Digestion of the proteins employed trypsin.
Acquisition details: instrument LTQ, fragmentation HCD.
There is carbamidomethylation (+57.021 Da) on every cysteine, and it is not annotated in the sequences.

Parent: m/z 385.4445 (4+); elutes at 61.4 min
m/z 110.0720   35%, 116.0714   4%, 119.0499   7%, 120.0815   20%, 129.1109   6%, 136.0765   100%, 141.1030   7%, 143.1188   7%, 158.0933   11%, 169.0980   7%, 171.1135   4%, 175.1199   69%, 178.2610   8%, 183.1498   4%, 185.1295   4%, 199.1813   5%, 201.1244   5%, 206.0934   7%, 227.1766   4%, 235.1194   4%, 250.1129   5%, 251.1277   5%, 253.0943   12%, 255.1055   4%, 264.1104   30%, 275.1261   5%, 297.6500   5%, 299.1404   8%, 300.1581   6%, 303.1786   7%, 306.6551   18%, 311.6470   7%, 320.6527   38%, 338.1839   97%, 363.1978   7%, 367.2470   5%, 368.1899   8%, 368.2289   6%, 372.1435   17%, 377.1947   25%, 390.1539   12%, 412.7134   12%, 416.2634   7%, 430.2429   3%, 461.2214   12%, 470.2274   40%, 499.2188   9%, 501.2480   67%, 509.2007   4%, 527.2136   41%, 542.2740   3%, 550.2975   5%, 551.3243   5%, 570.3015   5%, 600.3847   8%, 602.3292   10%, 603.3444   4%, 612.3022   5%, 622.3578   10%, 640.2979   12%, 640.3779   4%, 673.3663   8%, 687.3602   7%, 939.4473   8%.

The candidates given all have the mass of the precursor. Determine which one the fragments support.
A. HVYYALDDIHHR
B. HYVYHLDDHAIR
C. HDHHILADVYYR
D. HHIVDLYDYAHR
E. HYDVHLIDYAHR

(C)
Matched b and y ions by option: 1 for A, 1 for B, 14 for C, 2 for D and 1 for E.

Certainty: 0.99
Labelled peaks: imm. Y 136.0765; y2 338.1839; y1 175.1199; y3 501.2480; b4 527.2136; b8^2 470.2274; b5^2 320.6527; imm. H 110.0720; b4^2 264.1104; b6^2 377.1947; b3-H2O 372.1435; b3 390.1539; b2 253.0943; b7^2 412.7134; b8-H2O^2 461.2214; b5 640.2979; y1-NH3 158.0933; a4 499.2188; b8 939.4473; b6-H2O^2 368.1899; b5-H2O^2 311.6470; internal LAD 300.1581; internal IL-CO 199.1813; internal HH 275.1261; y3^2 251.1277; a5 612.3022; internal LA 185.1295; internal IL 227.1766; b4-H2O 509.2007; b4-H2O^2 255.1055